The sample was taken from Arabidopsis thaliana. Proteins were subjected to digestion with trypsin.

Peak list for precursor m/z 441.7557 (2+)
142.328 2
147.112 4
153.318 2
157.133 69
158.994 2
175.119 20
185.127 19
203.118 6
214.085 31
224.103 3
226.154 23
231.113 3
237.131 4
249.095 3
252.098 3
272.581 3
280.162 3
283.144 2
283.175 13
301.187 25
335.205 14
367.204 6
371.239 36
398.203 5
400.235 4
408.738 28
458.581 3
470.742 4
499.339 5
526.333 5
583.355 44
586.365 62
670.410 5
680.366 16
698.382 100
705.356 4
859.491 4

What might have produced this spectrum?
- AIDGPKPGK, probability 98%

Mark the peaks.
y7 698.382, a2 157.133, y6 583.355, y3 301.187, int. PK 226.154, b2 185.127, y7-H2O 680.366, y3-H2O 283.175, int. DGPK 398.203, y5 526.333, y1 147.112

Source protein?
UBP1-associated protein 2A (UBA2A, Q9LES2), residues 320 to 328.